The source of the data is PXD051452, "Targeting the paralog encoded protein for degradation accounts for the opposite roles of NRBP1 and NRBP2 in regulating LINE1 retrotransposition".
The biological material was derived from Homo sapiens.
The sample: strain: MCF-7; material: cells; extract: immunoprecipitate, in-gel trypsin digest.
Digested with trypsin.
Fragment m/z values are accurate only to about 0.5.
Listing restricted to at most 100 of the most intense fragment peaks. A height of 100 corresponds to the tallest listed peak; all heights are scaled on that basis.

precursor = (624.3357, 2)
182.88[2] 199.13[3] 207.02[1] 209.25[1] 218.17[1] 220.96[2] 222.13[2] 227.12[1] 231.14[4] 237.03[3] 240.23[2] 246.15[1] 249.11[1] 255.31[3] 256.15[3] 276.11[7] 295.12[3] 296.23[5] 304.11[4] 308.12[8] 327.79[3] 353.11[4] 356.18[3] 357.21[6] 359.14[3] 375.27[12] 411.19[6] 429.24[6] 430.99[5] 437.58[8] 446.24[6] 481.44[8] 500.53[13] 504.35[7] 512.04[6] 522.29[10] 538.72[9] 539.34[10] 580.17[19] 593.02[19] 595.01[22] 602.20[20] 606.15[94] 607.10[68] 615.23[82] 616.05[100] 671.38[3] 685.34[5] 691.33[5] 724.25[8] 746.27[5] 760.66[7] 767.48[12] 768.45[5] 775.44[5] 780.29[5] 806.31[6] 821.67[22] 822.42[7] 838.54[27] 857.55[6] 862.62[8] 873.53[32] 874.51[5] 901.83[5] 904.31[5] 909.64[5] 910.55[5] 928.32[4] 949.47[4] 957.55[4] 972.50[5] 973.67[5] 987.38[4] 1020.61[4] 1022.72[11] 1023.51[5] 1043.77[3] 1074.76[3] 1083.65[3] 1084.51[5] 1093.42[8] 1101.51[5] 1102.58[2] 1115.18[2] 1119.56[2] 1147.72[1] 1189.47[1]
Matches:
  (+26)-KALAAGGYDVEK, 55%
Observed mass: 1246.657 Da
Fragment matches: precursor-H2O 2+ 615.23, b(9) 873.53, y(8) 838.54, y(7) 767.48, y(3) 375.27, y(10) 1022.72, y(11)-H2O 2+ or b(6) 538.72, b(9) 2+ 437.58, y(11) 1093.42, b(5) 481.44, b(10) 972.50, y(7) isotope 768.45, b(9) isotope 874.51, y(9) 909.64, b(11)-H2O 1083.65, b(2)-NH3 209.25